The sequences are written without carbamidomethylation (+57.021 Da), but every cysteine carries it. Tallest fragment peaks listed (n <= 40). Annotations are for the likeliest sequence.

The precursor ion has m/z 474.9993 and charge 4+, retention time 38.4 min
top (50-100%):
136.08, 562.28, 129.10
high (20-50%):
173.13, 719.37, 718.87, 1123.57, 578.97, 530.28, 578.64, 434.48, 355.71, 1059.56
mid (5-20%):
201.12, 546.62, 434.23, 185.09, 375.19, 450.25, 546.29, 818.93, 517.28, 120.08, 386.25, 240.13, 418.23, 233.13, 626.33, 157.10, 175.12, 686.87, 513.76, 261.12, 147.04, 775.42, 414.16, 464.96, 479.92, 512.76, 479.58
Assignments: 175.12 [y1]; 450.25 [y3]; 355.71 [y5^2]; 513.76 [y9^2]; 1123.57 [y10]; 562.28 [y10^2]; 375.19 [y10^3]; 626.33 [y11^2]; 718.87 [y13^2]; 479.58 [y13^3]; 775.42 [y14^2]; 517.28 [y14^3]; 818.93 [y15^2]; 546.29 [y15^3]; 578.64 [y16^3]; 434.23 [y16^4]; 261.12 [b2]; 386.25 [y3-64]; 1059.56 [y10-64]; 530.28 [y10-64^2]; 686.87 [y13-64^2]; 233.13 [a2]; 157.10 [internal PS-28]; 173.13 [internal SL-28]; 185.09 [internal PS]; 201.12 [internal SL]; 414.16 [internal PGGSD]; 120.08 [Imm-F]; 136.08 [Imm-Y]; 434.48 [y16^4 iso1]; 479.92 [y13^3 iso1]; 546.62 [y15^3 iso1]; 578.97 [y16^3 iso1]; 719.37 [y13^2 iso1]
Top candidate: YPSLGQKPGGSDFLM(ox)KR
Posterior probability: 99%
Also possible: none
Mods: oxidation on M15 | Mass error: +6.2 ppm | Explained intensity: 87% | From protein: Alpha-endosulfine (ENSA, O43768) | Protein positions: 41-57 | Precursor neutral mass: 1895.968 Da

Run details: Sample origin: Homo sapiens. Enzymatic digestion was performed using trypsin. Fragmentation type: HCD.